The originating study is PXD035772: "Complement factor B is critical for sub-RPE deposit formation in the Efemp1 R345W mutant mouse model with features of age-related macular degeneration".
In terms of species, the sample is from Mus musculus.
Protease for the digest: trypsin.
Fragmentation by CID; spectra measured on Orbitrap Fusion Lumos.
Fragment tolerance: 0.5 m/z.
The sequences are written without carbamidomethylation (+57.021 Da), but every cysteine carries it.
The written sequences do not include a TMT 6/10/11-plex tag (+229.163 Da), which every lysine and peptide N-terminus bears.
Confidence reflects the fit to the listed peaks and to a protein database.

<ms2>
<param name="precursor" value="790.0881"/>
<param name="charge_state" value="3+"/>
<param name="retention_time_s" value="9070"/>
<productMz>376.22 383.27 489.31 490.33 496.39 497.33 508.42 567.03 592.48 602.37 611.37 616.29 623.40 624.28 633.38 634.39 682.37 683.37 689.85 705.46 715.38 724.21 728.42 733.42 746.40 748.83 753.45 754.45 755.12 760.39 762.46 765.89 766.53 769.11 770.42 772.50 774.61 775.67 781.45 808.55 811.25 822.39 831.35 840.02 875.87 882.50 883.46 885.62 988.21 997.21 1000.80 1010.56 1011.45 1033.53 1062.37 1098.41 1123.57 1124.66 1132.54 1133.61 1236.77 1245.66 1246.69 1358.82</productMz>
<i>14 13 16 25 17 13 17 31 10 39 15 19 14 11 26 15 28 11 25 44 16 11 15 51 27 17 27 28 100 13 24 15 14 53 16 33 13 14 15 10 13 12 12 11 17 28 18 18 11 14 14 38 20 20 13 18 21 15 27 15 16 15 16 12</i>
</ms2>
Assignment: TM(+15.99)VQSPSGVILQEAADIHAR
Certainty: 99%
Alternative assignments: none found
Formula: C98[13C]4H171N28[15N]O33S
Calculated mass: 2367.2419 Da
Error: +0.2 ppm
Matched intensity: 35%
Bonds covered: 12 of 19
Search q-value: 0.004
Organism: Mus musculus
Stretches of unproven order: T1-Q4, S5-G8, A19-R20
Matched peaks: 383.27: y3 +HAR, 496.39: y4 +I, 611.37: y5 +D, 682.37: y6 +A, 753.45: y7 +A, 882.50: y8 +E, 1010.56: y9 +Q, 1123.57: y10 +L, 1236.77: y11 +I, 705.46: b4, 1033.53: b8, 1132.54: b9 +V, 567.03: b9^2, 1245.66: b10 +I, 623.40: b10^2, 1358.82: b11 +L, 808.55: b13^2 +QE, 1062.37: b18^2, 683.37: y6 iso1, 883.46: y8 iso1, 1011.45: y9 iso1, 1124.66: y10 iso1, 1133.61: b9 iso1